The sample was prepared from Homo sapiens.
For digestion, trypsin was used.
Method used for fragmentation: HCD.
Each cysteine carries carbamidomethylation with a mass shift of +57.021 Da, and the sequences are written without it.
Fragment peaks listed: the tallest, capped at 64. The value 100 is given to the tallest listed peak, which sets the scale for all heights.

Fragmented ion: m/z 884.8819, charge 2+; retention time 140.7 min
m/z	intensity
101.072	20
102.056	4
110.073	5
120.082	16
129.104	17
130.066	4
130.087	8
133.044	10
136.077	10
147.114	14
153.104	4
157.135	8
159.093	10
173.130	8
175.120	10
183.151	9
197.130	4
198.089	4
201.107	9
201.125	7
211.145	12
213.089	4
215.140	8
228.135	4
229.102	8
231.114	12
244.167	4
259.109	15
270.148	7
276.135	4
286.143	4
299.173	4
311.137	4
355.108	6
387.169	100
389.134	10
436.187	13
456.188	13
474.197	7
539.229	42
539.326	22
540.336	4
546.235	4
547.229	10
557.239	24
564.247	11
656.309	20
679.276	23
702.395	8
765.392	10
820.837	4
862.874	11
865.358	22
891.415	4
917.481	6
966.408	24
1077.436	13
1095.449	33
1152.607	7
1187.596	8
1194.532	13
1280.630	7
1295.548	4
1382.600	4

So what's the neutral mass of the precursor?
Subtract 1.00728 from the m/z and multiply the result by 2: 1767.749 Da.

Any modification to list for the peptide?
Yes, modified as follows: cyclisation to pyroglutamate on the N-terminus.

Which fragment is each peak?
y1 +K 147.114, y3 +CE 436.187, y4 +Q 564.247, y5 +D 679.276, y6 +W 865.358, y7 +T 966.408, y8 +E 1095.449, y11 +STV 1382.600, b2 +[Gln->pyro-Glu]-QF 259.109, b3 +Q 387.169, b4 +S 474.197, y1-H2O 129.104, y1-NH3 130.087, y4-H2O 546.235, y8-H2O 1077.436, b4-H2O 456.188, b5-H2O 557.239, b6-H2O 656.309, a2 231.114, internal TV-CO 173.130, internal TV 201.125, internal FQ 276.135, imm(Q) 101.072, imm(E) 102.056, imm(F) 120.082, imm(C(cam)) 133.044, imm(W) 159.093

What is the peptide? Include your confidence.
[Gln->pyro-Glu]-QFQSTVETWDQCEK 99%

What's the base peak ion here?
What appears at m/z 387.169 is b3, namely the first 3 residues (QFQ), charge 1+.

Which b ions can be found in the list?
b2, b3 and b4.

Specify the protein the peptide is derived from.
Nesprin-2 (SYNE2, Q8WXH0), residues 5804 to 5817.